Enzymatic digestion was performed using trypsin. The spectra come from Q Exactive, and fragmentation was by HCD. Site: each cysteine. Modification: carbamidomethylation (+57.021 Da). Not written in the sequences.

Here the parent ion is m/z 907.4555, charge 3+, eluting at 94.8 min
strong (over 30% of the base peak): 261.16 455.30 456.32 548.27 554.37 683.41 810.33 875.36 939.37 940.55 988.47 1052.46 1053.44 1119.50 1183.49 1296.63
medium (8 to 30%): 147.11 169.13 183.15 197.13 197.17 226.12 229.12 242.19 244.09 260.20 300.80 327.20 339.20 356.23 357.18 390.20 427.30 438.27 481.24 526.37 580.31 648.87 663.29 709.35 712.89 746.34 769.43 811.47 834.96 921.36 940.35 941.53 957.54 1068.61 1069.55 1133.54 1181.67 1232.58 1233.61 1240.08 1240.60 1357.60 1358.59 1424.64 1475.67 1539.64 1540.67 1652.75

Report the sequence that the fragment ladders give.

The precursor is at m/z 907.4555, its charge is 3+, and its neutral mass is 2719.345 Da.

y ions, from the C-terminus, starting at water plus a proton (19.018):
y1 147.11: +128.09 = K
y2 261.16: +114.05 = N
y3 390.20: +129.04 = E
y5 548.27: +158.07 = maybe A + S, or G + T; order not shown
y6 663.29: +115.02 = D
y7 810.33: +147.04 = M(+15.99)
y8 939.37: +129.04 = E
y9 1052.46: +113.09 = L/I
y10 1183.49: +131.03 = M
y12 1424.64: +241.15 = maybe L/I + Q; order not shown
y14 1652.75: +228.11 = maybe D + L/I, or E + V, or M + P; order not shown
Difference between MH+ and the last y ion: 1067.60 = residues left unassigned

b series from the N-terminal end, starting value H+ (1.007):
b2 242.19: +241.18 = maybe K + L/I; order not shown
b3 356.23: +114.04 = N
b4 455.30: +99.07 = V
b5 554.37: +99.07 = V
b6 683.41: +129.04 = E
b7 811.47: +128.06 = Q
b9 1068.61: +257.14 = maybe E + K, or R + T; order not shown
b10 1181.67: +113.06 = L/I

b 1181.67 plus y 1424.64 differs from the neutral mass plus two protons by 115.05 = D

Sequence with mass gaps: [241.18 Da]NVVEQ[257.14 Da]LD[241.15 Da]MLEM(+15.99)D[158.07 Da]ENK. Each L may be isoleucine.

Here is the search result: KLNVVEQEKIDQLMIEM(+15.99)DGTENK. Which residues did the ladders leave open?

Gap 241.18 -> KL (241.179)
Gap 257.14 -> EK (257.138)
Gap 241.15 -> QL (241.143)
Gap 158.07 -> GT (158.069)
Whole peptide: calculated 2719.341 Da, measured 2719.345.

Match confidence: 99%
Marked peaks: 147.11 [y1], 229.12 [int(VE)], 242.19 [b2], 244.09 [int(DQ)], 261.16 [y2], 327.20 [int(LNV)], 339.20 [b3-17], 356.23 [b3], 357.18 [int(VEQ)], 390.20 [y3], 427.30 [a4], 438.27 [b4-17], 455.30 [b4], 526.37 [a5], 548.27 [y5], 554.37 [b5], 648.87 [b11^2], 663.29 [y6], 683.41 [b6], 712.89 [b12^2], 769.43 [b13^2], 810.33 [y7], 811.47 [b7], 834.96 [b14^2], 921.36 [y8-18], 939.37 [y8], 1052.46 [y9], 1068.61 [b9], 1119.50 [y10-64], 1133.54 [y19^2], 1181.67 [b10], 1183.49 [y10], 1232.58 [y11-64], 1240.08 [y21^2], 1296.63 [y22^2], 1424.64 [y12], 1475.67 [y13-64], 1652.75 [y14]
Probably mixed in: ITEHVEAAM(+15.99)EMVPVLK, charge 2, m/z 906.97; its peaks: 260.20 [y2], 456.32 [y4], 481.24 [b4], 580.31 [b5], 709.35 [b6]